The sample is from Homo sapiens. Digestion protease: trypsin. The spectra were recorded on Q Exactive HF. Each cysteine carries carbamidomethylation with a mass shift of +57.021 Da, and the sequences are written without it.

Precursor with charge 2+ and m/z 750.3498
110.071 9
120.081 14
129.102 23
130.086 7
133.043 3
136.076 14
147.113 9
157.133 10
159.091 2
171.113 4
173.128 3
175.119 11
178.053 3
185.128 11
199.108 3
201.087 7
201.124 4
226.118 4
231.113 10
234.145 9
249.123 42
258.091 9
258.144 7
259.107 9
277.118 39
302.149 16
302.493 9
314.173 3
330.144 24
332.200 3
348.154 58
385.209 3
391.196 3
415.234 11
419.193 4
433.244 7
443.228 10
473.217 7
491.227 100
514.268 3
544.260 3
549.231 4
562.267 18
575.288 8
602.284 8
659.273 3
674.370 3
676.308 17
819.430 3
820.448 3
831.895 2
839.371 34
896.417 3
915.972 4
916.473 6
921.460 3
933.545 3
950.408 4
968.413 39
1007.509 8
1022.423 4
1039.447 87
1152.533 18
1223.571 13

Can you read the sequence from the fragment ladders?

The precursor, m/z 750.3498 with charge state 2+, has neutral mass 1498.685 Da.

From the C-terminus, the y series, with water plus one proton (19.018) as its origin:
y1 147.113: +128.095 = K
y2 234.145: +87.032 = S
y4 491.227: +257.082 = perhaps C(+57.02) + P, or E + Q (order unknown)
y5 562.267: +71.040 = A
y6 676.308: +114.041 = N
y7 839.371: +163.063 = Y
y8 968.413: +129.042 = E
y9 1039.447: +71.034 = A
y10 1152.533: +113.086 = L/I
y11 1223.571: +71.038 = A
Between the last y ion and the whole peptide (MH+): 276.12 = perhaps E + F (order unknown)

Take a proton (1.007) as the start and read the b series from the N-terminus:
b2 277.118: +276.111 = perhaps E + F (order unknown)
b3 348.154: +71.036 = A

From these steps alone: [276.111]ALAEYNA[257.082]SK. L is written for L/I.

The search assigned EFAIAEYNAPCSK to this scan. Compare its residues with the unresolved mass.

- EF: calculated 276.111, observed 276.111
- PC[+57.0215]: calculated 257.083, observed 257.082
Its calculated mass is 1498.676 Da, and the precursor gives 1498.685.

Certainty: 0.99
Ion assignments: 147.11 y1, 234.15 y2, 491.23 y4, 562.27 y5, 676.31 y6, 839.37 y7, 968.41 y8, 1039.45 y9, 1152.53 y10, 1223.57 y11, 277.12 b2, 348.15 b3, 129.10 y1-H2O, 130.09 y1-NH3, 473.22 y4-H2O, 950.41 y8-H2O, 1022.42 y9-NH3, 259.11 b2-H2O, 330.14 b3-H2O, 443.23 b4-H2O, 514.27 b5-H2O, 249.12 a2, 157.13 int. AI-CO, 185.13 int. AI, 201.09 int. AE, 258.09 int. PC, 314.17 int. IAE, 385.21 int. AIAE, 120.08 Imm-F, 133.04 Imm-C(cam), 136.08 Imm-Y